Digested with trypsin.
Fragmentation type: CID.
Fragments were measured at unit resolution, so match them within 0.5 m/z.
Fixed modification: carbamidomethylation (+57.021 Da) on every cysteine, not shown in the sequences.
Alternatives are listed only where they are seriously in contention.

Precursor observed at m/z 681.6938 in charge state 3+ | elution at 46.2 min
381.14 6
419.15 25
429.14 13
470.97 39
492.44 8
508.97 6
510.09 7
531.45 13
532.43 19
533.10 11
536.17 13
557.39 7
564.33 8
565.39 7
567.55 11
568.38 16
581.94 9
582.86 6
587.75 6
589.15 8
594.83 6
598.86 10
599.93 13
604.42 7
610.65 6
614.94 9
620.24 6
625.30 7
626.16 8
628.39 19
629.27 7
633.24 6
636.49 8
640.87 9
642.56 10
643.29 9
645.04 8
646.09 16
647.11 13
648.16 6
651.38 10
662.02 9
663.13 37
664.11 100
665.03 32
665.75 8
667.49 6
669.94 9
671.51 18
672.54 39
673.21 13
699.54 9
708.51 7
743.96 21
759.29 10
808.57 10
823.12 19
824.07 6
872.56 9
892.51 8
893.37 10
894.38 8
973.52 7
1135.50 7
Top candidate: GNKVPLYGSGPTLMAQPAGGK [99%]
Calculated mass: 2042.0619 Da; Error: -1.1 ppm; Bonds covered: 8 of 20; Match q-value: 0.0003; Measured neutral mass: 2042.060 Da
Fragment matches: y5 (429.14) | y6 (557.39) | y7 (628.39) | y8 (759.29) | y12 2+ (564.33) | y14 2+ (636.49) | y17 2+ (823.12) | y20 3+ (663.13) | b13 2+ (643.29) | b14 2+ (708.51) | b15 2+ (743.96) | b4-H2O (381.14) | b14-H2O 2+ (699.54) | y11 2+ or b11 2+ (536.17) | y9 or y18 2+ (872.56) | y7 isotope (629.27)